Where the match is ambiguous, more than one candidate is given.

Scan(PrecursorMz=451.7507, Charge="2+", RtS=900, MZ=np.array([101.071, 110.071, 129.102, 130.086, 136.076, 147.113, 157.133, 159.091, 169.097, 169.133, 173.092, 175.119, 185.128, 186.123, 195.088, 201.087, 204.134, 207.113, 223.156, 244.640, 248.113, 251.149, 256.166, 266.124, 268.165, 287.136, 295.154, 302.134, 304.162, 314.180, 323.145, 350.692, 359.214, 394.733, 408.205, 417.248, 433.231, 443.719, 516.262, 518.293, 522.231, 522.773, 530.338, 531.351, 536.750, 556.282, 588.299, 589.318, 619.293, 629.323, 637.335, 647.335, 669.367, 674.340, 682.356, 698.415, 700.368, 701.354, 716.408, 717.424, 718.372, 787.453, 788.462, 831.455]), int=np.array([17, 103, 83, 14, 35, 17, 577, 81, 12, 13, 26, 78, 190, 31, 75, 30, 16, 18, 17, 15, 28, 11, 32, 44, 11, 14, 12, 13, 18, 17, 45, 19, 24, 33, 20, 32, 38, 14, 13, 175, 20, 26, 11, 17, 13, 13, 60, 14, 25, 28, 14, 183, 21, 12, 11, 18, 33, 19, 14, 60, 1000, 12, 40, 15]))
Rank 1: AIAETLER (high, 99%)
Mods: none; Elemental formula: C38H67N11O14; Intensity explained: 65%; Bond coverage: 7 of 7; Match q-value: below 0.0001; Observed mass: 901.487 Da
Labelled peaks: 157.133 -> a2; 173.092 -> int AE-CO; 175.119 -> y1; 185.128 -> b2; 201.087 -> int AE; 256.166 -> b3; 287.136 -> y2-NH3; 302.134 -> int AET; 304.162 -> y2; 417.248 -> y3; 518.293 -> y4; 629.323 -> y5-H2O; 647.335 -> y5; 700.368 -> y6-H2O; 718.372 -> y6; 831.455 -> y7

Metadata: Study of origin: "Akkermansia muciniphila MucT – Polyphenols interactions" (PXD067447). The sample comes from Akkermansia muciniphila ATCC BAA-835. Sample conditions: strain: MucT (ATCC BAA-835); material: cells; medium: basal medium; treatment: vehicle control; time: 21 h. Protein cleavage by trypsin. The spectra come from Orbitrap Exploris 480, and fragmentation was by HCD.